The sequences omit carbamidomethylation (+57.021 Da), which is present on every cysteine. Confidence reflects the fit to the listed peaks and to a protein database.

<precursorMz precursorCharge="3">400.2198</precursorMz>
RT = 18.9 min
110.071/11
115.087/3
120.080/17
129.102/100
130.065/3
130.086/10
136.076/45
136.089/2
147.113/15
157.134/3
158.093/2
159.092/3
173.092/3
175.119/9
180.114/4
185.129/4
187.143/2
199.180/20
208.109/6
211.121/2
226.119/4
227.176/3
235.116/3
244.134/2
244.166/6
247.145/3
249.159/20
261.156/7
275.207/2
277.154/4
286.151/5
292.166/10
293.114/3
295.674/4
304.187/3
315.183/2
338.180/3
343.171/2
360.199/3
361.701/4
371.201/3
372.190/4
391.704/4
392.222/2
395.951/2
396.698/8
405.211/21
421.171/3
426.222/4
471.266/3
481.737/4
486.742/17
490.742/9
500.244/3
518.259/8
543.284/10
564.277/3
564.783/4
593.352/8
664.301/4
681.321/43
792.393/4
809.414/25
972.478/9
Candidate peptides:
  ILYKYEQNK	confident, 99%
Modified residues: none
Molecular formula: C56H87N13O16
Monoisotopic mass: 1197.6394 Da
Error: -1.5 ppm
Intensity explained: 70%
Bonds covered: 7 of 8
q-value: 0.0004
Observed mass: 1197.638 Da
Identified fragments: 129.102 -> y1-H2O, 130.086 -> y1-NH3, 136.076 -> imm Y, 147.113 -> y1, 199.180 -> a2, 227.176 -> b2, 249.159 -> int(LY-CO), 261.156 -> y2, 277.154 -> int(LY), 292.166 -> int(YK), 293.114 -> int(YE), 371.201 -> y3-H2O, 372.190 -> y3-NH3, 396.698 -> y6-NH3++, 405.211 -> y6++, 421.171 -> int(YEQ), 486.742 -> y7++, 500.244 -> y4-H2O, 518.259 -> y4, 543.284 -> y8++, 681.321 -> y5, 792.393 -> y6-NH3, 809.414 -> y6, 972.478 -> y7

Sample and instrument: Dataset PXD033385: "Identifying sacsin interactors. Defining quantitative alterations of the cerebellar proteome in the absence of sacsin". Species in the dataset: Homo sapiens and Mus musculus. The sample: strain: C57BL/6; material: cerebellum; genotype: Sacs knockout; extract: whole tissue lysate (8 M urea); method: Orbitrap Exploris 480. Protease used: trypsin. Fragmented using HCD.